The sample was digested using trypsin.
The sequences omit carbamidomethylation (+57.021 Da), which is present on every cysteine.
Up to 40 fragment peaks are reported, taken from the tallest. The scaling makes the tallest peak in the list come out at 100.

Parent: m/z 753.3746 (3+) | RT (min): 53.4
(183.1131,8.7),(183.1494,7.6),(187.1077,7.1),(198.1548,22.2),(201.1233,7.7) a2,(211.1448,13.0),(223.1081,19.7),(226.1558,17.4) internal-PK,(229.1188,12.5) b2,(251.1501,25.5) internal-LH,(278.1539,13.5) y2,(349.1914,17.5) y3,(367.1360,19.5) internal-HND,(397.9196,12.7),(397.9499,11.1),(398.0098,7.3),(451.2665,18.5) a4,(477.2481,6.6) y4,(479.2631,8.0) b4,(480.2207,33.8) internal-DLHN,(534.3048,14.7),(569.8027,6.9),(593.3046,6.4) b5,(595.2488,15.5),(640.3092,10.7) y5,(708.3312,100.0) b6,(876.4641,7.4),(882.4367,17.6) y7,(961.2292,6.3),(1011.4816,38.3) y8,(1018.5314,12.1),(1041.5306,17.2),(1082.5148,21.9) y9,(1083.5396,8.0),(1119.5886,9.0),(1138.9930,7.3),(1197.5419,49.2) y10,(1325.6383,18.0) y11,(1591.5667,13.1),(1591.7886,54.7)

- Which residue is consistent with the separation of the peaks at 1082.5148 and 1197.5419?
  The two peaks differ by 115.0271; this matches aspartate (D), residue mass 115.0269.

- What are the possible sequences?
  IDLHNDPKKDAEELYQAMK, almost certain, 99%

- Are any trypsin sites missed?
  2 left uncut: after K8 and K9.